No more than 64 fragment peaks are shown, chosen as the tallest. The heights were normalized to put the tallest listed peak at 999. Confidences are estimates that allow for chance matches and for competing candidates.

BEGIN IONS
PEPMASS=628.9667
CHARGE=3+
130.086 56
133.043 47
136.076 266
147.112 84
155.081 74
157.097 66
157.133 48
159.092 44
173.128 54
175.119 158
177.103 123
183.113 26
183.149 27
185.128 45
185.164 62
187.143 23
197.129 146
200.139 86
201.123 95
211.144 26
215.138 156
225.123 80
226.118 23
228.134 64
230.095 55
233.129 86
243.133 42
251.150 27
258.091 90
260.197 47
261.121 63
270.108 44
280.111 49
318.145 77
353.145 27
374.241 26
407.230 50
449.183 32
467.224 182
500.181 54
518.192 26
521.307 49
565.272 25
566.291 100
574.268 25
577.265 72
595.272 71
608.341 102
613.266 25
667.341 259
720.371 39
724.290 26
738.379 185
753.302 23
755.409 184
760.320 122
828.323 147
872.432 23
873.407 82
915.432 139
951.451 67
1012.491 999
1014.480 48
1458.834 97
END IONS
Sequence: EIGPDTM(+15.99)IPC(+57.02)FSFNLK
ID confidence: 99%
Competing matches: none found
Mods: oxidation on M7 and carbamidomethylation on C10
Molecular formula: C84H129N19O26S2
Calculated monoisotopic mass: 1883.8798 Da
Share of listed intensity explained: 51%
Bond coverage: 10 of 15
Measured neutral mass: 1883.878 Da
Fragment assignments: 130.086 (y1-NH3); 133.043 (imm(C(cam))); 147.112 (y1); 155.081 (GP internal); 183.149 (IP-CO internal); 200.139 (NL-CO internal); 211.144 (IP internal); 215.138 (a2); 225.123 (b2-H2O); 228.134 (NL internal); 230.095 (PC(+57.02)-CO internal); 243.133 (b2); 258.091 (PC(+57.02) internal); 260.197 (y2); 270.108 (GPD internal); 374.241 (y3); 521.307 (y4); 595.272 (b6-H2O); 608.341 (y5); 738.379 (y6-NH3); 753.302 (PC(+57.02)FSFN internal); 755.409 (y6); 760.320 (b7); 873.407 (b8); 915.432 (y7); 1012.491 (y8)

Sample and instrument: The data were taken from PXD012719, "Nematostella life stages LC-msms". The specimen is from Nematostella vectensis. The peptides come from proteins digested with trypsin. These spectra were measured on Q Exactive. Note that fragments of known charge are reported as if singly charged.